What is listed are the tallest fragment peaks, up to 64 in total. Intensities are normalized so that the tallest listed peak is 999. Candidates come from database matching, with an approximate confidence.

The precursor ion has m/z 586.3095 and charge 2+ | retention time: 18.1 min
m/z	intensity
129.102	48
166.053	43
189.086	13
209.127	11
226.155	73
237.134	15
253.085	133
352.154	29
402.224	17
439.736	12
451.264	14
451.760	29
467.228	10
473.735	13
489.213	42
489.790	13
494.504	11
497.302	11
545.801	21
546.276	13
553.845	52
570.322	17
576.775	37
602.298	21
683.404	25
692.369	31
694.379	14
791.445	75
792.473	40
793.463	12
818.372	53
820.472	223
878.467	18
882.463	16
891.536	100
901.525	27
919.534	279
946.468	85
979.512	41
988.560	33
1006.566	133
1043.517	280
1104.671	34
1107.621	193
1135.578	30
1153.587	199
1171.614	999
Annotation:
* 166.053 = y1 +M(+15.99)
* 253.085 = y2 +S
* 352.154 = y3 +V
* 489.213 = y4 +H
* 602.298 = y5 +I
* 818.372 = y7 +SE
* 946.468 = y8 +K
* 473.735 = y8(2+)
* 1043.517 = y9 +P
* 226.155 = b2 +KP
* 570.322 = b5 +KSE
* 683.404 = b6 +I
* 820.472 = b7 +H
* 919.534 = b8 +V
* 1006.566 = b9 +S
* 189.086 = y2-64
* 882.463 = y8-64
* 979.512 = y9-64
* 209.127 = b2-17
* 402.224 = b7-17(2+)
* 901.525 = b8-18
* 451.264 = b8-18(2+)
* 451.760 = b8-17(2+)
* 988.560 = b9-18
* 792.473 = a7
* 891.536 = a8
* 1171.614 = parent
* 237.134 = internal-HV
* 467.228 = internal-SEIH
* 692.369 = internal-PKSEIH
Call: KPKSEIHVSM(+15.99)
How sure: 0.99
Close rivals: none close
Modified residues: oxidation on M10 | Molecular formula: C50H86N14O16S | Calculated mass: 1170.6067 Da | Share of listed intensity explained: 78% | Backbone bonds with an ion: 8 of 9 | From protein: Histone deacetylase complex subunit SAP130 (SAP130, Q9H0E3) | Position in protein: 681-690

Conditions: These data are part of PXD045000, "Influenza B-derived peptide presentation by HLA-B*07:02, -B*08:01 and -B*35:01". Origin (species): Homo sapiens. Recorded for this sample: strain: C1R.B*07:02; material: B-lymphoblastoid cells; genotype: transfected with HLA-B*07:02; treatment: uninfected; extract: HLA class I peptides immunopurified with W6/32 antibody; fraction: pool 3. The workflow contained no protease digestion step. Measured on Q Exactive.